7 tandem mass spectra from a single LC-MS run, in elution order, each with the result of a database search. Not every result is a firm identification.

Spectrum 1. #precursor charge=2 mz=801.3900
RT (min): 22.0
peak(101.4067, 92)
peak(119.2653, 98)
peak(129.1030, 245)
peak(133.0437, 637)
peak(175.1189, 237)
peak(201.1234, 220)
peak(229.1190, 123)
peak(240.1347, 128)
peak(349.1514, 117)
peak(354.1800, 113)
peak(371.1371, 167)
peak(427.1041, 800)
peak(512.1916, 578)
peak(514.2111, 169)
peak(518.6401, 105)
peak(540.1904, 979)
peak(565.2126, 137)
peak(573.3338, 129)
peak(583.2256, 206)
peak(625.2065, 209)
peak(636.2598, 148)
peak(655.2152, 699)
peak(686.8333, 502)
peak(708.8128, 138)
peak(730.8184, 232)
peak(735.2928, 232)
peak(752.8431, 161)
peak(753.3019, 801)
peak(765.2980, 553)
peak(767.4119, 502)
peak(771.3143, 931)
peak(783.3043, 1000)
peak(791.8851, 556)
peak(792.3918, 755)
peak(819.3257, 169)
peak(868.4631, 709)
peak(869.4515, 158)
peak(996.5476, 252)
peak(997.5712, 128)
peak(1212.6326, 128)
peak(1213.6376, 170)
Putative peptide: EVC[+57.0215]SEKTGHAEVVR at M+1
Est. probability: 0.99
Explained peaks: 792.3918 is parent-H2O(2+) 13C | 868.4631 is y8 | 133.0437 is imm(C(cam)) | 791.8851 is parent-H2O(2+) | 686.8333 is y12(2+) | 767.4119 is y7 | 996.5476 is y9 | 175.1189 is y1 | 201.1234 is a2 | 1213.6376 is y11 13C | 371.1371 is b3-H2O | 573.3338 is y5 | 1212.6326 is y11 | 229.1190 is b2

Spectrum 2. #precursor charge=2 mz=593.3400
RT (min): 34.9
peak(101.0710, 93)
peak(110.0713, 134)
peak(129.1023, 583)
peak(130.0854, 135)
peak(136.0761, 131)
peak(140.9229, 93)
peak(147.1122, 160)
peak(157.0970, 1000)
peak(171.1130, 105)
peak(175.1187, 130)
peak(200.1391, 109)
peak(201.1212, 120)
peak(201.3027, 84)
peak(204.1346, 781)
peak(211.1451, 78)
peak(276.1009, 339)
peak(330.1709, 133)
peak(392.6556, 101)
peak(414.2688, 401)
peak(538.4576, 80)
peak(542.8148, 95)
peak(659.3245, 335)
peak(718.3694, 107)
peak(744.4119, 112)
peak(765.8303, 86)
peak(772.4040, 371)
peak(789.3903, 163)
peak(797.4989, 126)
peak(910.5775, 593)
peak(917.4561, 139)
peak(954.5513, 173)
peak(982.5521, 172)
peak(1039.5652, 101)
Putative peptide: [+43.0058]-TMLNRIPLGK
Est. probability: 0.70
Explained peaks: 204.1346 is y2 | 910.5775 is y8 | 129.1023 is y1-H2O | 414.2688 is y4 | 772.4040 is b6 | 276.1009 is b2 | 659.3245 is b5 | 954.5513 is a8 | 982.5521 is b8 | 147.1122 is y1 | 130.0854 is y1-NH3 | 330.1709 is b5(2+) | 797.4989 is y7 | 744.4119 is a6 | 171.1130 is internal LG | 1039.5652 is b9 | 211.1451 is internal IP

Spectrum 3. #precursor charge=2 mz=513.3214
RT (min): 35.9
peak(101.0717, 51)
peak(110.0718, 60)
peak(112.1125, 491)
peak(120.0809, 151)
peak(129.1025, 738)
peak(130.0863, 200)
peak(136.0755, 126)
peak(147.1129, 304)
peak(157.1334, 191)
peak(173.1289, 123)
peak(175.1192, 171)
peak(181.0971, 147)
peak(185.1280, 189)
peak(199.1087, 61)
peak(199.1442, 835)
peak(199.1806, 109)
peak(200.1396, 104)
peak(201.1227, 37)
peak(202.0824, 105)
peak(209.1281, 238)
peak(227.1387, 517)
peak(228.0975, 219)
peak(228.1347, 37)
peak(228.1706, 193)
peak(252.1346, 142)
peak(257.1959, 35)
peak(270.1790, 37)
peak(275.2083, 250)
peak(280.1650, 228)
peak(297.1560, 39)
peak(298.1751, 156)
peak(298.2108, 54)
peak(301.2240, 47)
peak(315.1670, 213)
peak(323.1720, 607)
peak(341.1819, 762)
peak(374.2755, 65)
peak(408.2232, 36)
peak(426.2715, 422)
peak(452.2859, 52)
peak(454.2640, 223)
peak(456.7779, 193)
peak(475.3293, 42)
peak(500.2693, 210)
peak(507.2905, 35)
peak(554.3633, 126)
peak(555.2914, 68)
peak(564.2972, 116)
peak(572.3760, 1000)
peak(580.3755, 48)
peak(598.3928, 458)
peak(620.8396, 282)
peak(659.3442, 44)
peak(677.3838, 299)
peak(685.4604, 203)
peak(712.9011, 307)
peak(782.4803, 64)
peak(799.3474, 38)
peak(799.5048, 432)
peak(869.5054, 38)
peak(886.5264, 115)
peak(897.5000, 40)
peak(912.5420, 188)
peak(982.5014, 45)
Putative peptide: unknown

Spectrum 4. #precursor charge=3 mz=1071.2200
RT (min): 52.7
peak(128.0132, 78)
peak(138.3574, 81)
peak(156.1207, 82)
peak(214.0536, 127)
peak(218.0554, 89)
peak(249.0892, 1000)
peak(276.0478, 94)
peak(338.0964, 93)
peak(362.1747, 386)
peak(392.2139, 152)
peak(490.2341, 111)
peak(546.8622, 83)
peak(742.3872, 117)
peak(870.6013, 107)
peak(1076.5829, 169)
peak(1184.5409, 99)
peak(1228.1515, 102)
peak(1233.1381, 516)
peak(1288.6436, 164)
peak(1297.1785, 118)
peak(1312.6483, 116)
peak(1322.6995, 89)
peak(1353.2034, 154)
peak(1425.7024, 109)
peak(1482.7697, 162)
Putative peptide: TM[+15.9949]IQQQGGSIVNVGSIVGLKGNSGQSVYSASK at M+1
Est. probability: 0.85
Explained peaks: 249.0892 is b2 | 1233.1381 is y26(2+) | 362.1747 is b3 | 1482.7697 is y15 | 392.2139 is y4 | 1297.1785 is y27(2+) | 1312.6483 is y13 | 490.2341 is b4 | 1184.5409 is y12

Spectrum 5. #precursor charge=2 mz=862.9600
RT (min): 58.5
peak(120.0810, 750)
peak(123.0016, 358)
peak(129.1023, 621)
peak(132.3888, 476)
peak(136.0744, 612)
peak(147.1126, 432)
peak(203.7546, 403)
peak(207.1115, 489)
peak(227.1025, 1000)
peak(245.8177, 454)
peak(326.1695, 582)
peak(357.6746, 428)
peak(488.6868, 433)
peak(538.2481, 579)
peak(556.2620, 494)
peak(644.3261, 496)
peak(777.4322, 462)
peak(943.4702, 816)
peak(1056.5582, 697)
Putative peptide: [+26.0157]-EAVTEILGIEPDREK
Est. probability: 0.90
Explained peaks: 227.1025 is b2 | 943.4702 is y8 | 1056.5582 is y9 | 129.1023 is y1-H2O | 326.1695 is b3 | 538.2481 is b5-H2O | 644.3261 is y5 | 556.2620 is b5 | 147.1126 is y1

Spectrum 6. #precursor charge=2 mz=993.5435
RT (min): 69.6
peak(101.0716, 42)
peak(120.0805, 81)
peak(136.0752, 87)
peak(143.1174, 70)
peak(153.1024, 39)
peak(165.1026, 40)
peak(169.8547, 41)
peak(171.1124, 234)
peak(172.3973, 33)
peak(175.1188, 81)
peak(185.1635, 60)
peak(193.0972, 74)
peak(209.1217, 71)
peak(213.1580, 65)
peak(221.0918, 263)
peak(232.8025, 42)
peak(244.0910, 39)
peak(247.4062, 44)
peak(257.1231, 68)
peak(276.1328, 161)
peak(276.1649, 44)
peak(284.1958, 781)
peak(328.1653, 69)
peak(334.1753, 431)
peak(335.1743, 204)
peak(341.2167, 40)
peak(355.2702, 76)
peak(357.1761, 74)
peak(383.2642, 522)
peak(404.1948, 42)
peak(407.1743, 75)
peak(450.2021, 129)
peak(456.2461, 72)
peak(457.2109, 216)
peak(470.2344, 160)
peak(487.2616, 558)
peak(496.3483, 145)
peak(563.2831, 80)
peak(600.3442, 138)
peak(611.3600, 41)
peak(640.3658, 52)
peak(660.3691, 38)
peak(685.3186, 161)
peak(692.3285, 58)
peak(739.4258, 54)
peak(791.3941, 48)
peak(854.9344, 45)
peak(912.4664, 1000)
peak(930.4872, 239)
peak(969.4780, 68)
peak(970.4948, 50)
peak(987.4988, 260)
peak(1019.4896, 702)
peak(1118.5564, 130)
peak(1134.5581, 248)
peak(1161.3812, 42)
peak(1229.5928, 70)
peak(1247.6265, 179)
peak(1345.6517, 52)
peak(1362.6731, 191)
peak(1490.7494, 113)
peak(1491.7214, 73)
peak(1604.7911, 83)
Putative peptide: AVIVIQDIFGW[+15.9949]QLPNTR
Est. probability: 0.75
Explained peaks: 912.4664 is y7-H2O | 284.1958 is b3 | 487.2616 is y4 | 383.2642 is b4 | 987.4988 is y8 | 1134.5581 is y9 | 171.1124 is b2 | 1362.6731 is y11 | 470.2344 is y4-NH3 | 496.3483 is b5 | 600.3442 is y5 | 1490.7494 is y12 | 175.1188 is y1 | 120.0805 is imm(F) | 355.2702 is a4 | 357.1761 is internal IQD | 456.2461 is internal VIQD | 143.1174 is a2 | 969.4780 is y8-H2O | 213.1580 is internal VI | 185.1635 is internal VI-CO | 739.4258 is b7 | 1345.6517 is y11-NH3 | 276.1649 is y2 | 101.0716 is imm(Q) | 341.2167 is internal VIQ | 153.1024 is b2-H2O | 244.0910 is internal QD

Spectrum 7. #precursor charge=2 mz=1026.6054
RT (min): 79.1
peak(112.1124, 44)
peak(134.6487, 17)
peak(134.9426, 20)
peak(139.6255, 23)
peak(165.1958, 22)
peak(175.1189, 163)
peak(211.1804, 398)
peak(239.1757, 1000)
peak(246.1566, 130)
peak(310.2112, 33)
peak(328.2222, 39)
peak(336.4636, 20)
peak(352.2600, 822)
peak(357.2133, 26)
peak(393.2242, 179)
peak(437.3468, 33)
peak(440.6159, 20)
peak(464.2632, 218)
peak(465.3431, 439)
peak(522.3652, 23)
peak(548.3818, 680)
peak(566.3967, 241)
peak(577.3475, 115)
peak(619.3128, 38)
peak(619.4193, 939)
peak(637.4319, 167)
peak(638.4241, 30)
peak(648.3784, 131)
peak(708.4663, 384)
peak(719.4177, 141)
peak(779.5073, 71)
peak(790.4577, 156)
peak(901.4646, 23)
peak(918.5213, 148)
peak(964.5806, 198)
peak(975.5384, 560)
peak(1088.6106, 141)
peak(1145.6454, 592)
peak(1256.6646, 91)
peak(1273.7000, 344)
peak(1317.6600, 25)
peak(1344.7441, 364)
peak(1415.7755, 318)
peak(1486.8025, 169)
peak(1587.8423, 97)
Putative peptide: [+26.0157]-VIILTAAAQGIGQAAALAFAR
Est. probability: 0.90
Explained peaks: 239.1757 is b2 | 619.4193 is b6-H2O | 352.2600 is b3 | 548.3818 is b5-H2O | 1145.6454 is y12 | 975.5384 is y10 | 465.3431 is b4 | 211.1804 is a2 | 708.4663 is b7 | 1344.7441 is y14 | 1273.7000 is y13 | 1415.7755 is y15 | 566.3967 is b5 | 464.2632 is y4 | 964.5806 is b10 | 393.2242 is y3 | 1486.8025 is y16 | 637.4319 is b6 | 175.1189 is y1 | 790.4577 is y8 | 918.5213 is y9 | 719.4177 is y7 | 1088.6106 is y11 | 648.3784 is y6 | 246.1566 is y2 | 577.3475 is y5 | 1587.8423 is y17 | 1256.6646 is y13-NH3 | 779.5073 is b8 | 328.2222 is internal ILT | 437.3468 is a4 | 310.2112 is internal ILT-H2O | 357.2133 is internal LTAA

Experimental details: Organism of origin: Homo sapiens. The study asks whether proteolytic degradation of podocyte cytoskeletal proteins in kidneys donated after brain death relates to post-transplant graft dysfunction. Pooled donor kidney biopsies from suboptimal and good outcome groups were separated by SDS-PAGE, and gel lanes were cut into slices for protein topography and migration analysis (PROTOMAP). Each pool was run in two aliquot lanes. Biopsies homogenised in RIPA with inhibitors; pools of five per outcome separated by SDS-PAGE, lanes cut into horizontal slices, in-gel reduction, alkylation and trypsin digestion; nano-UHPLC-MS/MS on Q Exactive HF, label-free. Recorded for this sample: run type: fraction series; material: kidney cortex biopsy, pooled; fraction: gel slice 19. The protein sample was treated with trypsin for digestion. Tandem mass spectra were obtained on Q Exactive HF.